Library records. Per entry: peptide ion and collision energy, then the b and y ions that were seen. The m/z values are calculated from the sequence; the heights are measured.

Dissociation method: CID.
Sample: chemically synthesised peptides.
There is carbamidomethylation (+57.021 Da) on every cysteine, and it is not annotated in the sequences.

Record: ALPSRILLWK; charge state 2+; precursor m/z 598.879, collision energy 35
```
(185.128,119) (b2+)
(263.161,5) (b5++)
(282.181,3) (b3+)
(319.703,11) (b6++)
(333.192,973) (y2+)
(369.213,13) (b4+)
(376.245,30) (b7++)
(414.776,16) (y6++)
(432.787,47) (b8++)
(446.276,525) (y3+)
(458.292,16) (y7++)
(506.819,10000) (y8++)
(525.314,327) (b5+)
(525.827,327) (b9++)
(559.360,183) (y4+)
(563.361,310) (y9++)
(638.398,163) (b6+)
(672.444,113) (y5+)
(751.482,837) (b7+)
(828.545,55) (y6+)
(864.567,2324) (b8+)
(915.577,130) (y7+)
(1012.630,1852) (y8+)
(1050.646,1059) (b9+)
(1125.714,2) (y9+)
```

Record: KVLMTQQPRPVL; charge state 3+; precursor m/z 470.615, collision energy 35
```
(132.102,16) (y1+)
(171.131,30) (b3++)
(228.171,229) (b2+)
(231.170,53) (y2+)
(242.666,65) (y4++)
(287.175,122) (b5++)
(291.192,2133) (y5++)
(328.223,574) (y3+)
(341.255,1064) (b3+)
(351.204,1370) (b6++)
(355.221,449) (y6++)
(415.234,137) (b7++)
(419.251,261) (y7++)
(463.760,6) (b8++)
(469.775,1) (y8++)
(472.295,321) (b4+)
(484.324,159) (y4+)
(535.295,945) (y9++)
(541.811,918) (b9++)
(573.343,786) (b5+)
(581.377,10000) (y5+)
(590.337,446) (b10++)
(591.837,521) (y10++)
(639.871,7197) (b11++)
(701.401,1234) (b6+)
(709.436,2098) (y6+)
(829.460,638) (b7+)
(837.494,24) (y7+)
(926.513,15) (b8+)
(938.542,3) (y8+)
(1069.582,2) (y9+)
```

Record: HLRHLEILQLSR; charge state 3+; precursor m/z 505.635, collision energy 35
```
(175.119,967) (y1+)
(188.121,124) (y3++)
(204.129,80) (b3++)
(251.150,1469) (b2+)
(252.150,415) (y4++)
(262.151,1296) (y2+)
(272.659,511) (b4++)
(308.692,321) (y5++)
(329.201,1893) (b5++)
(365.235,293) (y6++)
(375.235,2659) (y3+)
(393.722,10000) (b6++)
(407.251,836) (b3+)
(429.756,620) (y7++)
(450.264,8818) (b7++)
(486.298,4253) (y8++)
(503.294,18) (y4+)
(544.310,1532) (b4+)
(554.827,551) (y9++)
(570.835,3457) (b9++)
(616.378,5371) (y5+)
(627.378,3860) (b10++)
(632.878,4272) (y10++)
(657.394,615) (b5+)
(689.420,5308) (y11++)
(729.462,3796) (y6+)
(786.437,1062) (b6+)
(858.504,1356) (y7+)
(899.521,593) (b7+)
(971.588,242) (y8+)
(1012.605,247) (b8+)
(1108.647,37) (y9+)
(1253.748,17) (b10+)
```

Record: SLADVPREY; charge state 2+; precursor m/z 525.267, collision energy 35
```
(182.081,150) (y1+)
(201.123,2319) (b2+)
(272.160,952) (b3+)
(311.124,71) (y2+)
(332.177,25) (y5++)
(370.208,113) (b7++)
(387.187,1304) (b4+)
(425.209,1223) (y7++)
(434.730,215) (b8++)
(467.225,283) (y3+)
(481.751,146) (y8++)
(486.256,5049) (b5+)
(564.278,10000) (y4+)
(583.309,86) (b6+)
(663.346,1707) (y5+)
(739.410,188) (b7+)
(778.373,2676) (y6+)
(849.410,6499) (y7+)
(868.452,359) (b8+)
```

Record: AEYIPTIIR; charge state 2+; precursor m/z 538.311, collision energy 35
```
(175.119,40) (y1+)
(201.087,829) (b2+)
(288.203,161) (y2+)
(300.197,213) (y5++)
(356.739,25) (y6++)
(364.150,2229) (b3+)
(401.287,53) (y3+)
(438.271,591) (y7++)
(477.234,4951) (b4+)
(502.335,141) (y4+)
(502.792,141) (y8++)
(574.287,62) (b5+)
(599.388,10000) (y5+)
(675.335,42) (b6+)
(712.472,1235) (y6+)
(788.419,145) (b7+)
(875.535,3469) (y7+)
(901.503,119) (b8+)
(1004.578,3) (y8+)
```

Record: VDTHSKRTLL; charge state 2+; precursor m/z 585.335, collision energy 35
```
(215.103,136) (b2+)
(245.186,35) (y2+)
(316.150,35) (b3+)
(346.234,13) (y3+)
(359.235,30) (y6++)
(412.722,1077) (b7++)
(427.764,1192) (y7++)
(453.209,346) (b4+)
(463.246,152) (b8++)
(478.288,10000) (y8++)
(502.335,850) (y4+)
(519.788,3127) (b9++)
(535.801,805) (y9++)
(540.241,333) (b5+)
(630.430,756) (y5+)
(668.336,143) (b6+)
(717.462,2063) (y6+)
(824.437,206) (b7+)
(854.521,246) (y7+)
(925.485,41) (b8+)
(955.568,96) (y8+)
(1038.569,15) (b9+)
(1070.595,11) (y9+)
```

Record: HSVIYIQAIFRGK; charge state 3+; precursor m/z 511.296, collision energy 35
```
(147.113,70) (y1+)
(204.134,245) (y2+)
(219.129,88) (b4++)
(225.098,794) (b2+)
(254.156,146) (y4++)
(300.661,518) (b5++)
(310.698,1323) (y5++)
(324.167,428) (b3+)
(346.216,1843) (y6++)
(357.203,3677) (b6++)
(360.235,593) (y3+)
(410.245,1166) (y7++)
(421.232,2317) (b7++)
(437.251,1840) (b4+)
(456.751,1620) (b8++)
(466.787,1121) (y8++)
(507.304,1661) (y4+)
(548.319,589) (y9++)
(586.827,1874) (b10++)
(600.314,8325) (b5+)
(604.861,684) (y10++)
(620.388,5615) (y5+)
(654.395,3875) (y11++)
(664.877,1265) (b11++)
(691.425,10000) (y6+)
(693.388,1710) (b12++)
(697.911,4595) (y12++)
(713.398,3403) (b6+)
(819.484,2637) (y7+)
(841.457,1180) (b7+)
(912.494,1329) (b8+)
(932.568,162) (y8+)
(1025.578,73) (b9+)
(1095.631,30) (y9+)
(1172.646,43) (b10+)
(1208.715,21) (y10+)
```

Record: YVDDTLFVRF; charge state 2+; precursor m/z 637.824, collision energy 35
```
(263.139,2389) (b2+)
(322.187,3862) (y2+)
(341.208,8) (y5++)
(378.166,823) (b3+)
(421.256,2343) (y3+)
(449.245,56) (y7++)
(493.193,1183) (b4+)
(506.759,137) (y8++)
(555.285,6235) (b9++)
(568.324,5742) (y4+)
(594.241,1379) (b5+)
(681.408,2925) (y5+)
(707.325,1992) (b6+)
(782.456,1605) (y6+)
(854.393,1203) (b7+)
(897.483,1284) (y7+)
(953.461,1802) (b8+)
(1012.510,10000) (y8+)
(1109.563,591) (b9+)
(1111.578,274) (y9+)
```

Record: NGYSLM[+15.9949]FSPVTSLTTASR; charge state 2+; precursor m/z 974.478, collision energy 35
```
(333.188,397) (y3+)
(335.135,351) (b3+)
(422.167,366) (b4+)
(434.236,1027) (y4+)
(468.261,110) (y9++)
(535.251,1852) (b5+)
(535.283,1852) (y5+)
(560.304,117) (y11++)
(648.367,1305) (y6+)
(682.286,614) (b6+)
(707.356,351) (y13++)
(735.400,1720) (y7+)
(763.898,407) (y14++)
(807.414,682) (y15++)
(829.355,1156) (b7+)
(836.447,4021) (y8+)
(888.945,844) (y16++)
(916.387,1747) (b8+)
(917.456,1169) (y17++)
(935.516,1237) (y9+)
(1032.568,10000) (y10+)
(1112.508,852) (b10+)
(1119.600,8423) (y11+)
(1213.556,582) (b11+)
(1266.669,5601) (y12+)
(1300.588,255) (b12+)
(1413.672,4006) (b13+)
(1413.704,4006) (y13+)
(1514.720,388) (b14+)
(1526.788,759) (y14+)
(1613.820,1249) (y15+)
(1615.767,408) (b15+)
(1686.804,452) (b16+)
(1773.836,370) (b17+)
(1833.905,15) (y17+)
```

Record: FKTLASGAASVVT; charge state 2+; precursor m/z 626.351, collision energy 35
```
(219.134,724) (y2+)
(276.171,580) (b2+)
(318.202,216) (y3+)
(353.200,143) (b7++)
(377.218,303) (b3+)
(405.234,564) (y4+)
(424.237,271) (b9++)
(476.271,679) (y5+)
(490.302,678) (b4+)
(517.287,997) (b11++)
(547.309,412) (y6+)
(552.817,3831) (y12++)
(561.340,1490) (b5+)
(566.822,10000) (b12++)
(604.330,3672) (y7+)
(648.372,559) (b6+)
(691.362,669) (y8+)
(705.393,260) (b7+)
(762.399,555) (y9+)
(776.430,852) (b8+)
(847.467,1047) (b9+)
(875.483,216) (y10+)
(934.499,615) (b10+)
(976.531,566) (y11+)
(1033.568,2595) (b11+)
(1104.626,94) (y12+)
(1132.636,863) (b12+)
```

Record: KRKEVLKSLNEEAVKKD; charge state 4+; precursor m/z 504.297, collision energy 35
```
(143.105,22) (b2++)
(187.452,171) (y5+++)
(207.153,51) (b3++)
(245.155,1246) (y4++)
(252.169,16) (b6+++)
(262.140,1902) (y2+)
(273.480,573) (y7+++)
(280.674,3538) (y5++)
(285.203,320) (b2+)
(294.868,183) (b7+++)
(321.208,820) (b5++)
(323.878,36) (b8+++)
(345.195,2288) (y6++)
(349.189,165) (y9+++)
(361.573,441) (b9+++)
(377.750,1167) (b6++)
(378.200,1243) (y10+++)
(390.235,2378) (y3+)
(409.716,948) (y7++)
(413.298,1272) (b3+)
(420.898,1519) (y11+++)
(441.798,3442) (b7++)
(442.602,2537) (b11+++)
(458.593,1626) (y12+++)
(466.738,6992) (y8++)
(485.314,1997) (b8++)
(485.616,10000) (b12+++)
(489.303,6357) (y4+)
(491.615,4675) (y13+++)
(509.295,119) (b13+++)
(523.280,308) (y9++)
(534.630,571) (y14+++)
(541.856,2876) (b9++)
(542.318,2876) (b14+++)
(542.341,2876) (b4+)
(560.340,6201) (y5+)
(566.796,3909) (y10++)
(577.328,939) (y15+++)
(585.016,883) (b15+++)
(598.877,2749) (b10++)
(627.714,5171) (b16+++)
(629.362,1548) (y16+++)
(630.843,2527) (y11++)
(641.409,2805) (b5+)
(663.399,8052) (b11++)
(687.385,815) (y12++)
(689.383,2864) (y6+)
(727.920,4727) (b12++)
(754.493,1965) (b6+)
(763.438,2703) (b13++)
(801.441,541) (y14++)
(812.973,2776) (b14++)
(818.425,408) (y7+)
(865.488,93) (y15++)
(877.020,759) (b15++)
(932.468,182) (y8+)
```